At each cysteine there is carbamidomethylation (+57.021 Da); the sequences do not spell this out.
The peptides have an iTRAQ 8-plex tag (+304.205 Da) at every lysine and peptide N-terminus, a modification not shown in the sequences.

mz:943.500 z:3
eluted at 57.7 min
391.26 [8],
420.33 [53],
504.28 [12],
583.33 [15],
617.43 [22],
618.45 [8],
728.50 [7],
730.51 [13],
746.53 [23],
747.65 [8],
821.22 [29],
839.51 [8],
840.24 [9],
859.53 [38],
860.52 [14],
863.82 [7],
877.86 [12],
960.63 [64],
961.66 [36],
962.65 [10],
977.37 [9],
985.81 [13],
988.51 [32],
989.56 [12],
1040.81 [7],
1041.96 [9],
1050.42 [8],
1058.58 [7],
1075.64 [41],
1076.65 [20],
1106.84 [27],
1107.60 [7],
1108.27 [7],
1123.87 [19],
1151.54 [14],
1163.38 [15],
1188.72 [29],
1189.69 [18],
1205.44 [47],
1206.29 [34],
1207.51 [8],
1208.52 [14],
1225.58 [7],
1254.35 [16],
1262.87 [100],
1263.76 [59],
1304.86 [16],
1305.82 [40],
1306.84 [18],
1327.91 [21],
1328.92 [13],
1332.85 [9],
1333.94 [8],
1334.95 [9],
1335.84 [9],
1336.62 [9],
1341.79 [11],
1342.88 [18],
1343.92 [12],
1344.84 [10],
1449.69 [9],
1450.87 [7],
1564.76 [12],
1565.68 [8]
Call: DYFEEYGKIDTIEIITDR
ID confidence: very high, 99%
Other contenders: none
Formula: C114[13C]14H198N28[15N]2O41; Theoretical neutral mass: 2827.4741 Da; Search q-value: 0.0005; Neutral mass: 2827.478 Da; Order not shown by the fragments: T11-I12, T16-D17
Identified fragments:
391.26 [8] <y3>,
420.33 [53] <b1>,
504.28 [12] <y4>,
583.33 [15] <b2>,
617.43 [22] <y5>,
618.45 [8] <y5 M+1>,
728.50 [7] <y6-H2O>,
730.51 [13] <b3>,
746.53 [23] <y6>,
747.65 [8] <y6 M+1>,
821.22 [29] <b8 2+>,
839.51 [8] <y12 2+>,
840.24 [9] <n/a>,
859.53 [38] <y7 or b4>,
860.52 [14] <n/a>,
863.82 [7] <n/a>,
877.86 [12] <b9 2+>,
960.63 [64] <y8>,
961.66 [36] <y8 M+1>,
962.65 [10] <n/a>,
977.37 [9] <n/a>,
985.81 [13] <y14 2+ or b11 2+>,
988.51 [32] <b5>,
989.56 [12] <b5 M+1>,
1040.81 [7] <n/a>,
1041.96 [9] <n/a>,
1050.42 [8] <y15 2+>,
1058.58 [7] <y9-NH3>,
1075.64 [41] <y9>,
1076.65 [20] <y9 M+1>,
1106.84 [27] <b13 2+>,
1107.60 [7] <n/a>,
1108.27 [7] <n/a>,
1123.87 [19] <y16 2+>,
1151.54 [14] <b6>,
1163.38 [15] <b14 2+>,
1188.72 [29] <y10>,
1189.69 [18] <y10 M+1>,
1205.44 [47] <y17 2+>,
1206.29 [34] <n/a>,
1207.51 [8] <n/a>,
1208.52 [14] <b7>,
1225.58 [7] <n/a>,
1254.35 [16] <n/a>,
1262.87 [100] <n/a>,
1263.76 [59] <n/a>,
1304.86 [16] <n/a>,
1305.82 [40] <n/a>,
1306.84 [18] <n/a>,
1327.91 [21] <b17 2+>,
1328.92 [13] <n/a>,
1332.85 [9] <n/a>,
1333.94 [8] <n/a>,
1334.95 [9] <n/a>,
1335.84 [9] <n/a>,
1336.62 [9] <n/a>,
1341.79 [11] <n/a>,
1342.88 [18] <n/a>,
1343.92 [12] <n/a>,
1344.84 [10] <n/a>,
1449.69 [9] <n/a>,
1450.87 [7] <n/a>,
1564.76 [12] <n/a>,
1565.68 [8] <n/a>

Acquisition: The sample is from Rattus rattus. Experimental condition: material: INS-1E insulinoma cells; strain: INS-1E. Protease: trypsin. Run on LTQ Orbitrap Velos, fragmented with CID. MS2 resolution: low (0.5 m/z tolerance).